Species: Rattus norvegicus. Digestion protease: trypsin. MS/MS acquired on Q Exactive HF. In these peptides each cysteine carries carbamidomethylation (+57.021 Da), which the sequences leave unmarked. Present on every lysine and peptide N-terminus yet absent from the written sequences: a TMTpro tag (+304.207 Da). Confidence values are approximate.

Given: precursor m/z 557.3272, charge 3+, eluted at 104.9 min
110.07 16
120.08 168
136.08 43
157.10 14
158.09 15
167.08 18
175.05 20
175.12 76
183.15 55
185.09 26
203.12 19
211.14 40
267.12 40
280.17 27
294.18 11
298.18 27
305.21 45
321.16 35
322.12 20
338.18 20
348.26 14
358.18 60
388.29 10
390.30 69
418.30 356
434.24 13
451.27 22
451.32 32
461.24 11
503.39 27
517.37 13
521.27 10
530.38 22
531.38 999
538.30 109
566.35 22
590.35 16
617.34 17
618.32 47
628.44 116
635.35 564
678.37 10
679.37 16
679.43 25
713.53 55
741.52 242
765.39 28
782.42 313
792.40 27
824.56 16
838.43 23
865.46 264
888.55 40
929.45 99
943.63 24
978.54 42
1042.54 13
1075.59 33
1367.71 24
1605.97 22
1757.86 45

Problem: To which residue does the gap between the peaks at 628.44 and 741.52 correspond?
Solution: It works out to 113.08, which fits leucine or isoleucine (L/I) (residue mass 113.08).

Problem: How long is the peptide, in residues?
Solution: 11 residues in total.

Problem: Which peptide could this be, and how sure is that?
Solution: ILPIM[+15.9949]FPSLYR [almost certain, 99%]

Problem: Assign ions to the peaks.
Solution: 175.12 (y1), 338.18 (y2), 451.27 (y3), 538.30 (y4), 635.35 (y5), 782.42 (y6), 929.45 (y7), 1042.54 (y8), 418.30 (b1), 531.38 (b2), 628.44 (b3), 741.52 (b4), 888.55 (b5), 158.09 (y1-NH3), 321.16 (y2-NH3), 434.24 (y3-NH3), 521.27 (y4-NH3), 617.34 (y5-H2O), 618.32 (y5-NH3), 765.39 (y6-NH3), 865.46 (y7-CH4SO), 978.54 (y8-CH4SO), 1075.59 (y9-CH4SO), 824.56 (b5-CH4SO), 390.30 (a1), 503.39 (a2), 713.53 (a4), 157.10 (int(PS-CO)), 167.08 (int(PS-H2O)), 183.15 (int(LP-CO)), 185.09 (int(PS)), 211.14 (int(LP)), 280.17 (int(PSL-H2O)), 298.18 (int(PSL)), 358.18 (int(PIM[+15.9949])), 461.24 (int(PSLY)), 120.08 (imm. F), 136.08 (imm. Y), 305.21 (cleaved tag)

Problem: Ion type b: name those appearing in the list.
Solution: b1, b2, b3, b4 and b5.

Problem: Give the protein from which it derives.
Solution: Serine/threonine-protein phosphatase 2A 56 kDa regulatory subunit (Ppp2r5c, A0A8I6A0C3), residues 366 to 376 (not unique: other genes encoding it, 1).

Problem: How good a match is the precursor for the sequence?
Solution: The theoretical m/z is 557.3272, which gives an error of 0.0 ppm.